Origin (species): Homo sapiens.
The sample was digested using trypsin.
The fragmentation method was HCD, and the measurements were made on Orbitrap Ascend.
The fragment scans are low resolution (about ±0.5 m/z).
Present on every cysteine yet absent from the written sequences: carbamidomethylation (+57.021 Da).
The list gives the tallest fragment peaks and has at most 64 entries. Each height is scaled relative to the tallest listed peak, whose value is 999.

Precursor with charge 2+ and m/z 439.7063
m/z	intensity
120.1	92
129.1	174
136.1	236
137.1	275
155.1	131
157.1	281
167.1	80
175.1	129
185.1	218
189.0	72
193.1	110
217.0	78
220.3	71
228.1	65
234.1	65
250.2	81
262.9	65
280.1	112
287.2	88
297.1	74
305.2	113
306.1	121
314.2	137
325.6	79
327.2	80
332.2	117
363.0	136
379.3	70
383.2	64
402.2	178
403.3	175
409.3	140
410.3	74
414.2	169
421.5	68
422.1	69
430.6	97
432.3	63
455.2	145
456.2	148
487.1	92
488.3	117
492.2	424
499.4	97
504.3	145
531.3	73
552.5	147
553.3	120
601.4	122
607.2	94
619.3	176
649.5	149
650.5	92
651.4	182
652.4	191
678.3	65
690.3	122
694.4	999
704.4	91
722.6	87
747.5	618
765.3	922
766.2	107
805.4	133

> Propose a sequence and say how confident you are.
IASDCFR(+10.01) (0.99)

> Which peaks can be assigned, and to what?
694.4  y5
765.3  y6
492.2  y3
157.1  a2
185.1  y1 or b2
314.2  y2-H2O
332.2  y2
766.2  y6 isotope
430.6  precursor-H2O²⁺
607.2  y4
120.1  immonium F
383.2  y6²⁺

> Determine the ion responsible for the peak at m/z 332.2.
m/z 332.2 = y2; the last 2 residues (FR), charge 1+.